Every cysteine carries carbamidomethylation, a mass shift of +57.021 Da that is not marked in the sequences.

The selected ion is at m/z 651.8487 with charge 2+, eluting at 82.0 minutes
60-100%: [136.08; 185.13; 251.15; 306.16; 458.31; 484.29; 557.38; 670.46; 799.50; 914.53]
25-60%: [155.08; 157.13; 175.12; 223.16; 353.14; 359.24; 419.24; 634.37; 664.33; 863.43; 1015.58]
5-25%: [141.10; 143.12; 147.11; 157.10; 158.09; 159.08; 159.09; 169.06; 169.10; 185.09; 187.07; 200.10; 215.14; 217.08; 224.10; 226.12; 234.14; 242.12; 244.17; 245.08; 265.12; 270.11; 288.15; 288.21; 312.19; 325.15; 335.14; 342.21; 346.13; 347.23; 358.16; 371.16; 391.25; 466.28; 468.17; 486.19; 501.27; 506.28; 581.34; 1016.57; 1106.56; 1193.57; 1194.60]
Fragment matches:
175.12,y1
288.21,y2
359.24,y3
458.31,y4
557.38,y5
670.46,y6
799.50,y7
914.53,y8
1015.58,y9
187.07,b2
158.09,y1-NH3
342.21,y3-NH3
391.25,y7-H2O(2+)
169.06,b2-H2O
270.11,b3-H2O
371.16,b4-H2O
486.19,b5-H2O
159.08,a2
346.13,internal TDE
358.16,internal DEL
Best match: EGTTDELVVALR
Conf.: 0.99
Modified residues: none | Chemical formula: C55H95N15O21 | Theoretical neutral mass: 1301.6827 Da | Cleavages seen: 10 of 11 | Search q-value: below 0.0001 | Order taken from the database: E1-G2

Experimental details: This sample is of Cupriavidus metallidurans CH34 origin. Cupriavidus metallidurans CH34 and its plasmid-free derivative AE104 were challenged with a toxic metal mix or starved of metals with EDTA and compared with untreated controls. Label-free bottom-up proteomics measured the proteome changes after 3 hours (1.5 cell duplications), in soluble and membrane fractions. Digest: trypsin. Fragment spectra were generated by HCD and measured on Orbitrap Exploris 480.